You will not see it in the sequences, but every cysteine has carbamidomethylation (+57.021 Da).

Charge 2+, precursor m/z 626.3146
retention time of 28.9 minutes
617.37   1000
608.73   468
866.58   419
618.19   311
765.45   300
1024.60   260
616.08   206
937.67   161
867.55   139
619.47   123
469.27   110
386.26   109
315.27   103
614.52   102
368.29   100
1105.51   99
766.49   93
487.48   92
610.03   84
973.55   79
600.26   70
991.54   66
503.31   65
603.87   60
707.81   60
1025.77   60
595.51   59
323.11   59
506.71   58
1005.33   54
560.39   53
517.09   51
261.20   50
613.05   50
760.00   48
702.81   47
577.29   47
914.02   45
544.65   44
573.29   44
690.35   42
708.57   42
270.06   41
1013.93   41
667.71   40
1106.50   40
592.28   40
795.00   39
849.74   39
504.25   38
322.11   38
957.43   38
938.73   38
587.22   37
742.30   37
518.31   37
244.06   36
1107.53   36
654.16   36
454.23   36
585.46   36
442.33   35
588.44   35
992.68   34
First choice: GGLSATFDELNK, high, 99%
Elemental formula: C54H86N14O20; Mass error: +0.3 ppm; Explained intensity: 52%; Bond coverage: 7 of 11; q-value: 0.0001; Protein: Flavodoxin family protein (B2M23_09710, A0AAC9QUH4); Location: 122-133; Species: Eubacterium limosum; Measured neutral mass: 1250.615 Da; Order not shown by the fragments: G1-L3, F7-D8, E9-L10
Peak identities: 261.20 is y2+ +NK, 503.31 is y4+ +EL, 765.45 is y6+ +FD, 866.58 is y7+ +T, 937.67 is y8+ +A, 1024.60 is y9+ +S, 315.27 is b4+, 386.26 is b5+ +A, 991.54 is b10+, 1105.51 is b11+ +N, 368.29 is b5-H2O+, 973.55 is b10-H2O+, 469.27 is b6-H2O+ or y8++, 617.37 is parent-H2O++, 766.49 is y6+ iso1, 867.55 is y7+ iso1, 938.73 is y8+ iso1, 992.68 is b10+ iso1, 1025.77 is y9+ iso1, 1106.50 is b11+ iso1

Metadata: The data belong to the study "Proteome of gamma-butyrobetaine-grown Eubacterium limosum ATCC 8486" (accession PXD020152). The sample was taken from Eubacterium limosum. Cells lysed (RIPA, urea/thiourea), TCA precipitated, reduced, alkylated, trypsin digested; online 2D LC (high-pH C18 in 8 fractions, then low-pH C18) on Orbitrap Fusion, data-dependent MS/MS. The sample: strain: ATCC 8486; genome: CP019962.1; material: cells; treatment: gamma-butyrobetaine as growth substrate; dose: 50 mM; medium: defined anaerobic low salt medium. Cleavage enzyme: trypsin. The instrument in this experiment was Orbitrap Fusion. Fragments were measured at unit resolution, so match them within 0.5 m/z.